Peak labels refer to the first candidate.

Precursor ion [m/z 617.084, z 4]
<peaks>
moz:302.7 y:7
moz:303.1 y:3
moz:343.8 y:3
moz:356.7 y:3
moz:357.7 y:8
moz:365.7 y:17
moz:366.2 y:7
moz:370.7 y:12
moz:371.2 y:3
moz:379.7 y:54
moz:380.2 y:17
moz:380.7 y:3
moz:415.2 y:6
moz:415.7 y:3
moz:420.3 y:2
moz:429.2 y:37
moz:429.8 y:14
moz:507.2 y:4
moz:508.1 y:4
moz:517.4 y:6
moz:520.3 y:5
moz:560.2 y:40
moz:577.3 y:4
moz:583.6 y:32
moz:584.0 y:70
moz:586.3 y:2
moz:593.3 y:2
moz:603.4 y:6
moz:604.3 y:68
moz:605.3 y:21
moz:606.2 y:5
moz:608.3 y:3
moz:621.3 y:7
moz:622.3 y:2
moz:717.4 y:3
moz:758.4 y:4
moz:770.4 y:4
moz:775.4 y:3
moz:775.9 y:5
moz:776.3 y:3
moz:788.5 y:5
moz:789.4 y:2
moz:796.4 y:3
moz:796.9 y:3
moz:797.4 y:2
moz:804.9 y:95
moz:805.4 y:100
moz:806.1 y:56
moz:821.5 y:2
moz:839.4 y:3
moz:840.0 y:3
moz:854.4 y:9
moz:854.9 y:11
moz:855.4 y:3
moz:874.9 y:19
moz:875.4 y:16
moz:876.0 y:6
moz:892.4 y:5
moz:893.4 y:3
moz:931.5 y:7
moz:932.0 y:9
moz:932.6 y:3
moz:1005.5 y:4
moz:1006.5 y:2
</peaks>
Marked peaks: 420.3 = y(4), 507.2 = y(5) +S, 604.3 = y(6) +P, 717.4 = y(7) +L, 788.5 = y(8) +A, 805.4 = y(15)^2, 854.9 = y(16)^2 +V, 520.3 = b(2) +(+304.21)-SQ, 758.4 = b(4) +TH, 379.7 = b(4)^2, 429.2 = b(5)^2 +V, 560.2 = b(12)^3, 874.9 = b(13)^2 +A, 584.0 = b(13)^3, 932.0 = b(14)^2 +L, 770.4 = y(8)-H2O, 593.3 = a(3), 605.3 = y(6)+i, 789.4 = y(8)+i
Peptide: (+304.21)-SQTHVPNREPVQALPSSASR (confidence 99%)
Modifications: a TMTpro tag on the N-terminus; Calculated monoisotopic mass: 2464.3107 Da; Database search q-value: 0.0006; Organism: Homo sapiens; Precursor neutral mass: 2464.307 Da; Order not shown by the fragments: S1-Q2, T3-H4, P6-Q12, S17-R20

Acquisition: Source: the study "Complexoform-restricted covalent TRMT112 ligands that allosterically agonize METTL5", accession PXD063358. The sample comes from Homo sapiens. Conditions of this sample: strain: Ramos; material: cells; extract: streptavidin enrichment of probe-labelled proteins (protein-directed ABPP); method: TMT multiplex, MS3, Orbitrap; multiplexed conditions: DMSO or competitors FWG-1A, FWG-1B, FWG-2A, FWG-2B (50 µM, 3 h) followed by alkyne probes FWG-3A, FWG-3B, FWG-4A, FWG-4B (10 µM, 1 h); fraction: 07. The enzyme used for digestion was trypsin. The technique used to fragment the peptides was CID. Fragments were measured at unit resolution, so match them within 0.5 m/z.